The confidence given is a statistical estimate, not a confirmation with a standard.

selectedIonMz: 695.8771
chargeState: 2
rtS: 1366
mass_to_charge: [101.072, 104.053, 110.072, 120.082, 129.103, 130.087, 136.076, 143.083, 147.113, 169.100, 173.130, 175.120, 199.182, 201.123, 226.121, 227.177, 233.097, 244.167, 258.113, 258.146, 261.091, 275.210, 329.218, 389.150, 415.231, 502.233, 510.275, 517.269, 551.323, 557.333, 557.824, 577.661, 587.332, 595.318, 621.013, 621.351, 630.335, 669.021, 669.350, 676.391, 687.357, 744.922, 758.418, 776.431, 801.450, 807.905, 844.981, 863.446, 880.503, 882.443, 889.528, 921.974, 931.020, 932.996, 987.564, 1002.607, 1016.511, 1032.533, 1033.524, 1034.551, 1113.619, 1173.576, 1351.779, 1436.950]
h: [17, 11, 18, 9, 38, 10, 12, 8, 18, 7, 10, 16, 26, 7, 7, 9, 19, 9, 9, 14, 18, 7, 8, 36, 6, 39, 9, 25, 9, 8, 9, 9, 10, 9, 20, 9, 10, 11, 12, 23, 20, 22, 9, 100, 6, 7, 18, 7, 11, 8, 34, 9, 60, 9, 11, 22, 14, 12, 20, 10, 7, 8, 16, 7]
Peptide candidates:
* MEQLLPQFEKK, probability 0.99
Mods: none
Molecular formula: C63H103N15O18S
Mass error: +5.0 ppm
Intensity explained: 43%
Cleavages seen: 7 of 10
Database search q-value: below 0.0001
Species: Acididesulfobacillus acetoxydans
Order taken from the database: M1-E2, P6-Q7, F8-E9
Peaks accounted for:
- y6, 776.43
- b4, 502.23
- y1-H2O, 129.10
- b3, 389.15
- y7, 889.53
- y8, 1002.61
- parent-NH3²⁺, 687.36
- a2, 233.10
- b2, 261.09
- y1, 147.11
- Q immonium, 101.07
- M immonium, 104.05
- y1-NH3, 130.09
- y4, 551.32
- F immonium, 120.08
- y10-H2O²⁺, 621.35
- y6-H2O, 758.42
- y9-NH3, 1113.62
- y2, 275.21

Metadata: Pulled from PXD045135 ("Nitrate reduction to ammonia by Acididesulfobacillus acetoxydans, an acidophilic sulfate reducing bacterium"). Sample origin: Acididesulfobacillus acetoxydans. Recorded for this sample: strain: DSM 29876; material: cells; medium: anoxic basal medium with glycerol and yeast extract; time: mid-exponential phase; treatment: nitrate as electron acceptor (20 mM nitrate). The proteins underwent trypsin digestion. Fragmentation by HCD; spectra measured on Orbitrap Exploris 480.